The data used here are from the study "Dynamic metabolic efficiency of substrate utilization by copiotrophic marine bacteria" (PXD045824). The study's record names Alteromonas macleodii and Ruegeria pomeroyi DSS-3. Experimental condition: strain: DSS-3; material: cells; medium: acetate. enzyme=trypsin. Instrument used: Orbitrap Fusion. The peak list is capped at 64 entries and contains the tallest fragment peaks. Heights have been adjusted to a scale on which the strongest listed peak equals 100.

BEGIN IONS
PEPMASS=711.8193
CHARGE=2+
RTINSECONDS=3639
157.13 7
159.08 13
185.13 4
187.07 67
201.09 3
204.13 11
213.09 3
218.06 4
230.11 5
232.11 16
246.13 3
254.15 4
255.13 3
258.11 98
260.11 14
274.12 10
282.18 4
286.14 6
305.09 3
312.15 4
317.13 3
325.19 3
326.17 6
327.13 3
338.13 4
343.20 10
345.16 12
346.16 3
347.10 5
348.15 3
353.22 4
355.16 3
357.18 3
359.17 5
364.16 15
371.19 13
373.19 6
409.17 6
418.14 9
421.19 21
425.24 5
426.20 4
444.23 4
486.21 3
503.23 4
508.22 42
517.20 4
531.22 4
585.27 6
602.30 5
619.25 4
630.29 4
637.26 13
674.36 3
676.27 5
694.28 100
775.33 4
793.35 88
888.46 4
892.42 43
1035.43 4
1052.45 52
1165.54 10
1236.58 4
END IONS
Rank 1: GEALC[Carbamidomethyl]VVGESGC[Carbamidomethyl]GK (0.99)
Cleavages seen: 11 of 13
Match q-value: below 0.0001
Protein: Oligopeptide/dipeptide ABC transporter, ATP-binding protein (SPO3778, Q5LLY7)
Precursor neutral mass: 1421.624 Da
Residues whose order the peaks leave open: G1-E2, G13-K14
Peak labels:
694.28	y7
258.11	b3
793.35	y8
187.07	b2
1052.45	y10
892.42	y9
508.22	y5
421.19	y4
232.11	int. C[Carbamidomethyl]V-CO
364.16	y3
260.11	int. C[Carbamidomethyl]V
159.08	a2
637.26	y6
371.19	b4
345.16	int. ALC[Carbamidomethyl]
204.13	y2
274.12	int. LC[Carbamidomethyl]
1165.54	y11
343.20	a4
157.13	int. AL-CO
373.19	int. LC[Carbamidomethyl]V
286.14	int. VGE
230.11	a3
602.30	a6
676.27	y7-H2O
359.17	int. C[Carbamidomethyl]VV
630.29	b6
218.06	int. GC[Carbamidomethyl]
444.23	int. ALC[Carbamidomethyl]V
775.33	y8-H2O
1236.58	y12
185.13	int. AL
619.25	y6-H2O
531.22	b5
503.23	a5
305.09	int. SGC[Carbamidomethyl]
346.16	y3-H2O
201.09	int. EA
246.13	int. LC[Carbamidomethyl]-CO